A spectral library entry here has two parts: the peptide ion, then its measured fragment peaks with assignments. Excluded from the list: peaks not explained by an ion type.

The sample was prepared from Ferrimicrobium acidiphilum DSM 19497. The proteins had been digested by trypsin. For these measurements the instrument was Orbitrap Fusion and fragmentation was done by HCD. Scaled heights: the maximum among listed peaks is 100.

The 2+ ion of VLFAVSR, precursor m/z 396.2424
'86.096','100' "immonium L/I"|'579.327','74' "y5"|'185.165','45' "a2"
'432.258','32' "y4"|'120.081','13' "immonium F"|'213.160','13' "b2"
'692.406','12' "y6"|'143.118','11' "internal AV-CO"|'171.112','10' "internal AV"
'361.221','9' "y3"|'245.126','8' "y2-NH3"|'175.120','8' "y1"
'219.113','7' "internal FA"
Match confidence: 99%

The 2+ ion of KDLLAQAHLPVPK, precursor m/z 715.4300
'244.165','100' "y2"|'1186.694','97' "b11"|'990.572','61' "b9"
'960.562','42' "y9"|'440.287','27' "y4"|'1073.644','20' "y10"
'889.525','19' "y8"|'877.488','18' "b8"|'761.465','15' "y7"
'226.154','13' "y2-H2O"|'690.431','13' "y6"|'129.102','12' "y1-H2O"
'1087.621','11' "b10"|'1158.699','11' "a11"|'962.578','10' "a9"
'553.371','10' "y5"|'357.213','10' "b3"|'544.316','9' "b10++"
'706.919','9' "precursor-NH3++"|'651.382','9' "y12++"|'470.297','9' "b4"
'244.130','9' "b2"|'740.431','8' "b7"|'495.790','8' "b9++"
'439.248','8' "b8++"|'541.334','8' "b5"|'706.422','7' "precursor-H2O++"
'147.113','5' "y1"|'669.397','5' "b6"|'642.378','5' "b12++"
'723.408','5' "b7-NH3"|'849.493','4' "a8"|'972.565','4' "b9-H2O"
'442.302','4' "a4"|'169.133','4' "internal PV-CO"|'343.236','3' "y3"
'452.284','3' "b4-H2O"|'973.540','3' "b9-NH3"|'227.104','3' "b2-NH3"
'197.128','3' "internal PV"|'229.118','3' "internal DL"
Match confidence: 99%

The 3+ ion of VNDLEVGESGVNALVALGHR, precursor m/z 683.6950
'690.375','100' "y14++"|'739.909','89' "y15++"|'804.932','66' "y16++ iso1"
'329.146','62' "b3"|'950.554','59' "y9"|'553.322','56' "y5"
'652.390','52' "y6"|'804.431','50' "y16++"|'918.485','35' "y18++"
'765.474','34' "y7"|'861.473','31' "y17++ iso1"|'369.200','28' "y3"
'860.974','25' "y17++"|'571.273','25' "b5"|'795.425','24' "y16-H2O++"
'214.118','21' "b2"|'836.510','20' "y8"|'1106.641','20' "y11"
'482.285','19' "y4"|'1193.675','19' "y12"|'976.011','18' "y19++ iso1"
'1379.734','17' "y14"|'472.205','17' "internal NDLE"|'597.342','17' "y12++"
'678.025','13' "precursor-NH3+++"|'975.508','13' "y19++"|'343.161','12' "internal NDL"
'358.163','12' "internal DLE"|'681.866','11' "y14-NH3++"|'442.231','11' "b4"
'414.234','11' "a4"|'670.342','11' "b6"|'662.366','9' "y13++ iso1"
'554.245','9' "b5-NH3"|'731.400','9' "y15-NH3++"|'661.863','9' "y13++"
'230.077','9' "internal ND"|'175.119','8' "y1"|'1049.621','8' "y10"
'681.368','7' "y14-H2O++"|'229.118','7' "internal DL"|'201.124','6' "internal DL-CO"
'457.229','6' "internal DLEV"|'197.092','6' "b2-NH3"|'1284.617','6' "b13"
'475.781','5' "y9++"|'543.282','5' "a5"|'243.134','5' "internal LE"
'730.908','5' "y15-H2O++"|'425.205','5' "b4-NH3"
Match confidence: 99%

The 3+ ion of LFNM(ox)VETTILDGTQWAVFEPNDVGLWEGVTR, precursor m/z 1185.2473
'1342.676','100' "y12"|'1618.786','39' "y14"|'917.484','28' "y8"
'1471.719','26' "y13"|'671.842','26' "y12++"|'747.379','14' "y6"
'1717.854','12' "y15"|'1047.519','11' "b9-H2O"|'1065.530','10' "b9"
'1016.545','8' "y9"|'1579.767','8' "b14"|'432.256','8' "y4"
'561.299','7' "y5"|'159.091','7' "immonium W"|'1178.611','7' "b10"
'750.349','7' "b6"|'1293.642','6' "b11"|'621.306','6' "b5"
'952.446','6' "b8"|'1788.889','6' "y16"|'1561.755','5' "b14-H2O"
'934.437','5' "b8-H2O"|'851.401','5' "b7"|'276.166','5' "y2"
'1245.621','4' "y11"|'1131.577','4' "y10"|'860.454','4' "y7"
'1453.705','4' "y13-H2O"|'327.130','4' "internal PND"|'1451.709','3' "b13"
'426.197','3' "internal PNDV"|'522.237','3' "b4"|'1433.702','3' "b13-H2O"
'1325.658','3' "y12-NH3"|'1160.602','3' "b10-H2O"|'1765.842','2' "b15"
'258.123','2' "internal WA"|'277.118','2' "internal FE"|'987.992','2' "y17++"
'1836.876','2' "b16"|'1935.953','2' "b17"
Match confidence: 99%

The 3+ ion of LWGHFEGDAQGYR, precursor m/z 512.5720
'712.315','100' "y12++ iso1"|'711.813','96' "y12++"|'395.204','82' "y3"
'618.773','66' "y11++"|'1042.457','65' "y9"|'590.263','51' "y10++"
'523.262','47' "y4"|'766.348','44' "y7"|'703.303','44' "y12-NH3++"
'895.390','42' "y8"|'594.300','38' "y5"|'195.087','31' "internal GH"
'942.408','30' "b8"|'272.176','25' "a2"|'381.167','20' "internal WGH"
'1013.447','20' "b9"|'506.237','17' "y4-NH3"|'702.808','17' "y12-H2O++"
'610.264','16' "y11-NH3++"|'471.709','16' "b8++"|'507.232','15' "b9++"
'300.171','14' "b2"|'175.119','13' "y1"|'342.155','12' "internal GHF"
'159.091','11' "immonium W"|'709.326','10' "y6"|'609.768','9' "y11-H2O++"
'494.251','8' "b4"|'528.232','8' "internal WGHF"|'338.182','8' "y2"
'471.199','8' "internal GHFE"|'1025.438','8' "y9-NH3"|'827.375','7' "b7"
'167.093','6' "internal GH-CO"|'641.319','6' "b5"|'285.134','6' "internal HF"
'581.257','6' "y10-H2O++"|'770.362','6' "b6"|'577.274','5' "y5-NH3"
'877.378','5' "y8-H2O"|'749.326','5' "y7-NH3"|'136.075','5' "immonium Y"
'1024.445','5' "y9-H2O"|'506.902','4' "precursor-NH3+++"|'466.257','4' "a4"
'505.251','4' "y4-H2O"
Match confidence: 99%